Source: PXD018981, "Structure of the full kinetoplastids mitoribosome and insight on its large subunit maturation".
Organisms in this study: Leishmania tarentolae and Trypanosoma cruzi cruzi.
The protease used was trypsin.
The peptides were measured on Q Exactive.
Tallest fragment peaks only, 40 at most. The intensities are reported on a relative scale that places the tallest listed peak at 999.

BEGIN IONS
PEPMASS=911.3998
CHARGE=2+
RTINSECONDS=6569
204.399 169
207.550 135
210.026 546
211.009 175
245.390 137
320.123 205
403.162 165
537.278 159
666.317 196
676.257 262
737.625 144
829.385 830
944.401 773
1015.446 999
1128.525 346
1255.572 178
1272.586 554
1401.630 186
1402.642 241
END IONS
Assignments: y4 (537.278), y5 +E (666.317), y6 +Y (829.385), y7 +N[Deamidated] (944.401), y8 +A (1015.446), y9 +L (1128.525), y11 +GS (1272.586), y12 +E (1401.630), b3 +DGF (320.123), y11-17 (1255.572), b4-18 (403.162), b7-18 (676.257), y12 13C (1402.642)
Suggested sequence: DGFTEGSLAN[Deamidated]YEAQYR - 0.99
Mods: deamidation on N10 | Calculated monoisotopic mass: 1820.7853 Da | Precursor error: -0.2 ppm | Intensity explained: 80% | Backbone bonds with an ion: 9 of 15 | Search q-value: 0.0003 | Observed mass: 1820.785 Da | Stretches of unproven order: D1-F3, G6-S7, A13-R16